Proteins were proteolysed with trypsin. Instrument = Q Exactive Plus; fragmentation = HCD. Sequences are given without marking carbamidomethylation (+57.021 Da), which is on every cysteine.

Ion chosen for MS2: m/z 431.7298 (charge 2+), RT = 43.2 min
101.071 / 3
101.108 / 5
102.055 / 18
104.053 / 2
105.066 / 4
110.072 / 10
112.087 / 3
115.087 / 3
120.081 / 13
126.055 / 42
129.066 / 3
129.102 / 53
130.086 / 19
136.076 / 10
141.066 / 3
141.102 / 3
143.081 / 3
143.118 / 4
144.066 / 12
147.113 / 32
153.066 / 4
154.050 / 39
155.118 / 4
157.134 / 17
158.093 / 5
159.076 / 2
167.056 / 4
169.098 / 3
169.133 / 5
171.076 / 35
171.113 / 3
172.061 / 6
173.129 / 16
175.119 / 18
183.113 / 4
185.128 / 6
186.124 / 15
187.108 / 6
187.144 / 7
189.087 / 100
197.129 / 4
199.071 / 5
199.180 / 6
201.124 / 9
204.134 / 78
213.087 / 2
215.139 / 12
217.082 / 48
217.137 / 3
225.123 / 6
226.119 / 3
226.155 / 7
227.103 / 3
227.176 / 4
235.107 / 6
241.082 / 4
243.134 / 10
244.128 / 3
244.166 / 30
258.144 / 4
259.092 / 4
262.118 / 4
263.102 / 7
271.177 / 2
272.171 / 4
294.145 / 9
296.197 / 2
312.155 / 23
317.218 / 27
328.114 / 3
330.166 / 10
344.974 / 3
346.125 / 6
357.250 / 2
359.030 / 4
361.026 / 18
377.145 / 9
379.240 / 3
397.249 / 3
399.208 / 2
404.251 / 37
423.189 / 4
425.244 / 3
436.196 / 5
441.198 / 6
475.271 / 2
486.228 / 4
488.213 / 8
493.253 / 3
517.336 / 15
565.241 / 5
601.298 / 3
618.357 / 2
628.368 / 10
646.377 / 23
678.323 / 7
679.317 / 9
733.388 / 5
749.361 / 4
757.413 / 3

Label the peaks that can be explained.
147.113 y1 +K, 204.134 y2 +G, 317.218 y3 +I, 404.251 y4 +S, 517.336 y5 +L, 646.377 y6 +E, 217.082 b2 +SE, 346.125 b3 +E, 129.102 y1-H2O, 130.086 y1-NH3, 186.124 y2-H2O, 187.108 y2-NH3, 628.368 y6-H2O, 757.413 y7-H2O, 199.071 b2-H2O, 328.114 b3-H2O, 441.198 b4-H2O, 189.087 a2, 258.144 int(SIG), 312.155 int(ELS-H2O), 330.166 int(ELS), 101.108 imm(K), 102.055 imm(E)

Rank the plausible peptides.
SEELSIGK 0.99

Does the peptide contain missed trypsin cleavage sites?
No missed cleavages.